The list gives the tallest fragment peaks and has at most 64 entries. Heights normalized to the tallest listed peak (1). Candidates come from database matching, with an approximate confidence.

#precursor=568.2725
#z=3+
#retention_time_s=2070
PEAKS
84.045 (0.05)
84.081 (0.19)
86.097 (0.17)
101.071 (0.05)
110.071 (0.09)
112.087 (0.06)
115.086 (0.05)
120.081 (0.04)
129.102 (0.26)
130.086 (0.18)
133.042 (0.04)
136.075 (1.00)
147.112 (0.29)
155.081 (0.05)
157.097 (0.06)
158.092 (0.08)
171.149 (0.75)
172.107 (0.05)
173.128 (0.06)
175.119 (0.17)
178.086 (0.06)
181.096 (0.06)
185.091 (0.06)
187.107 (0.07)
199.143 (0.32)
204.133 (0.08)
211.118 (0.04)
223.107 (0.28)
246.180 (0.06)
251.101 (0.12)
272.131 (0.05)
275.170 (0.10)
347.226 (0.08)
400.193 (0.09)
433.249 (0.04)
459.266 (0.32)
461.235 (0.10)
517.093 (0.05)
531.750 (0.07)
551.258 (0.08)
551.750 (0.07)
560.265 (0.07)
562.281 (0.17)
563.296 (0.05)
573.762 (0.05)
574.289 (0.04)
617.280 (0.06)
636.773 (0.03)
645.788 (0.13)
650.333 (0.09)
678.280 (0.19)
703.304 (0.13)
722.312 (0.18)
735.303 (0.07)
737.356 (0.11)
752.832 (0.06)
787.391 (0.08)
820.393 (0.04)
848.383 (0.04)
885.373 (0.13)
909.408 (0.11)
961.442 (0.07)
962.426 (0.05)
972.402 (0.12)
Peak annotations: 147.112 [y1], 246.180 [y2], 347.226 [y3], 563.296 [y5], 650.333 [y6], 787.391 [y7], 961.442 [y8], 573.762 [y10++], 617.280 [y11++], 645.788 [y12++], 703.304 [y13++], 752.832 [y14++], 199.143 [b2], 129.102 [y1-H2O], 130.086 [y1-NH3], 171.149 [a2], 84.045 [imm Q-NH3], 84.081 [imm K-NH3], 101.071 [imm Q], 110.071 [imm H]
Peptide call: VVVDGSGQC[Propionamide]HSTDTVK
How sure: 90%
Modified residues: propionamide on C9
Formula: C69H115N21O27S
Precursor error: -2.1 ppm
Matched intensity: 38%
Source protein: E3 ubiquitin-protein ligase SMURF2 (Smurf2, A2A5Z6)
Neutral mass: 1701.796 Da
Order not fixed by the main ion series: G7-Q8, T12-D13

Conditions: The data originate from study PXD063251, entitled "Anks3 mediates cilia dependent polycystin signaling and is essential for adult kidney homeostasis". Sample species: Mus musculus. Conditions of this sample: strain: Pkd1 flox/flox; Pax8rtTA; TetOCre; material: primary kidney cell culture; extract: anti-Anks3 immunoprecipitate, 75 kDa gel band. Proteolysis was carried out with trypsin. Which instrument? Q Exactive Plus.